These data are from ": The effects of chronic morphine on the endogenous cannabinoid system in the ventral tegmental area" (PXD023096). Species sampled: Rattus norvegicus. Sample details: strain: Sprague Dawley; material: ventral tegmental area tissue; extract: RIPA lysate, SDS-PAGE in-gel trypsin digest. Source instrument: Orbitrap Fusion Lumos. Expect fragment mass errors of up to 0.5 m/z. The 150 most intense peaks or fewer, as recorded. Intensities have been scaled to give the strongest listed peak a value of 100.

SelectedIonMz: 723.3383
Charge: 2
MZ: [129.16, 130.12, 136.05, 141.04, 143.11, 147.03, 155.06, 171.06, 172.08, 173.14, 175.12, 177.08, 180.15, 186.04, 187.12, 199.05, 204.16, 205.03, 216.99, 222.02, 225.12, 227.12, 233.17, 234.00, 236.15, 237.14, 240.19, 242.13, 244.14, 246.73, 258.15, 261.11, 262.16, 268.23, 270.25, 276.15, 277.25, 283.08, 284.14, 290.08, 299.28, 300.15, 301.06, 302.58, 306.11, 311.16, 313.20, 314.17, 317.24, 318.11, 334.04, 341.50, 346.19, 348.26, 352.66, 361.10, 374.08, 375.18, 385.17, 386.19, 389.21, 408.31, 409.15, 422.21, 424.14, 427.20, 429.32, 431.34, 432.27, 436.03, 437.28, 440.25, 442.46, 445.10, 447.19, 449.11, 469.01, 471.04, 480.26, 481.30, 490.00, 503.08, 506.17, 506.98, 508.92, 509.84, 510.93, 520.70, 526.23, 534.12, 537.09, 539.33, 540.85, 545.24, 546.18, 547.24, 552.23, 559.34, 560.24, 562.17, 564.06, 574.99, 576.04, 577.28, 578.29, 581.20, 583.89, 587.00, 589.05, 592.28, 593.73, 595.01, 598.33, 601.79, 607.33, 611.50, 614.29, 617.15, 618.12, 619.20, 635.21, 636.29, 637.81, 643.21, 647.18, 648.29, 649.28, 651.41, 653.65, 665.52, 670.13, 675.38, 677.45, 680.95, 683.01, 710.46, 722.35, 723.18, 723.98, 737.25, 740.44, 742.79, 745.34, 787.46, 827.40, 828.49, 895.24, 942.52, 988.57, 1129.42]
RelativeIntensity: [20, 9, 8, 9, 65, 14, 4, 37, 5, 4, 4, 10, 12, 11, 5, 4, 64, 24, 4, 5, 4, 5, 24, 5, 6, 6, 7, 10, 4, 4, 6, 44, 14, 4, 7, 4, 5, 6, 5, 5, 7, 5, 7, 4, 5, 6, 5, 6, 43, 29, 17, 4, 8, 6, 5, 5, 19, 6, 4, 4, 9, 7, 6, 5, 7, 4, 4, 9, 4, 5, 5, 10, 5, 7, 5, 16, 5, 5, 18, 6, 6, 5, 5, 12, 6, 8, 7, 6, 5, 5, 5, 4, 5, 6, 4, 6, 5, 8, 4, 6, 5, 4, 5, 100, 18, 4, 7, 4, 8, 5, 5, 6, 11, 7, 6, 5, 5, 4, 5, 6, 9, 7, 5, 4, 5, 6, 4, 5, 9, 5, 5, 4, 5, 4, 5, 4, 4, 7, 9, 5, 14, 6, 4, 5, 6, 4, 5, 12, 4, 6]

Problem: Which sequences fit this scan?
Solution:
* GIM[Oxidation]GEDSYPYIGK, firm

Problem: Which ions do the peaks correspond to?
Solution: y1 (147.03), y2 (204.16), y3 (317.24), y4 (480.26), y5 (577.28), y6 (740.44), y7 (827.40), y8 (942.52), b2 (171.06), b3 (318.11), b6 (619.20), b10 (1129.42), y1-H2O (129.16), y2-H2O (186.04), y5-H2O (559.34), a2 (143.11), imm. Y (136.05), y4 iso1 (481.30), y5 iso1 (578.29), y7 iso1 (828.49)

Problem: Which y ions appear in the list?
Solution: y1, y2, y3, y4, y5, y6, y7 and y8.